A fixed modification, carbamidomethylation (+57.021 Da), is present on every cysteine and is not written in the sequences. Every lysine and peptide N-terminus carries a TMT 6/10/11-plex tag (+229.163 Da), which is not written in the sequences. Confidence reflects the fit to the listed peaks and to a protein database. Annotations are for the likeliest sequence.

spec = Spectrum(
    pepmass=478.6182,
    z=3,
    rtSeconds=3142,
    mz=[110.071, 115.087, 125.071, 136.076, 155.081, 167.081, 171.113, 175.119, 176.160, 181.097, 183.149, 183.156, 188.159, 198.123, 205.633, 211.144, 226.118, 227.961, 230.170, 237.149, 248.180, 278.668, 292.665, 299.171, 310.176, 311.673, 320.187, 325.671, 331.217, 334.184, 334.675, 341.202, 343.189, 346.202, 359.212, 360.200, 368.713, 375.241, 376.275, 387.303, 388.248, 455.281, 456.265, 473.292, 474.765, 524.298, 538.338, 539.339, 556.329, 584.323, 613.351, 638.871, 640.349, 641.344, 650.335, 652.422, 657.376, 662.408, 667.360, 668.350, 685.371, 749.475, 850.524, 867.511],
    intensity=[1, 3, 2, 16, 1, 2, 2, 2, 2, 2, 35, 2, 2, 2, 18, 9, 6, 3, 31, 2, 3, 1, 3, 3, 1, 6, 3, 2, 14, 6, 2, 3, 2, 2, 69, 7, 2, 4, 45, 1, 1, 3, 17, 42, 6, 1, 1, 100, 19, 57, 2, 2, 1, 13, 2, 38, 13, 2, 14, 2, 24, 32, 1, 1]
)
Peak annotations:
376.275	y1
539.339	y2
652.422	y3
749.475	y4
375.241	y4^2
850.524	y5
359.212	b1
456.265	b2
584.323	b3
685.371	b4
667.360	b4-H2O
668.350	b4-NH3
331.217	a1
556.329	a3
657.376	a4
183.149	int(PL-CO)
198.123	int(PQ-CO)
211.144	int(PL)
226.118	int(PQ)
136.076	Y immonium
230.170	cleaved tag
Candidate: EPQTPLYK
How sure: firm, 99%
Modified residues: only the fixed ones; Precursor error: -0.3 ppm; Bonds covered: 7 of 7; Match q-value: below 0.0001; Source protein: Large ribosomal subunit protein eL20 (RpL18A, P41093); Residues: 22-29; Observed mass: 1432.833 Da; Order not shown by the fragments: none

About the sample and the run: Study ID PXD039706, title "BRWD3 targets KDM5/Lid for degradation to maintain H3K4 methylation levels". Origin (species): Drosophila melanogaster. Experimental condition: material: embryos; time: 18-24 h after egg laying; extract: anti-HA immunoprecipitation; mixed conditions: BRWD3-HA IP and Oregon-R control IP, 3 replicates each. The digesting enzyme was trypsin. Fragment spectra were generated by HCD and measured on Orbitrap Fusion.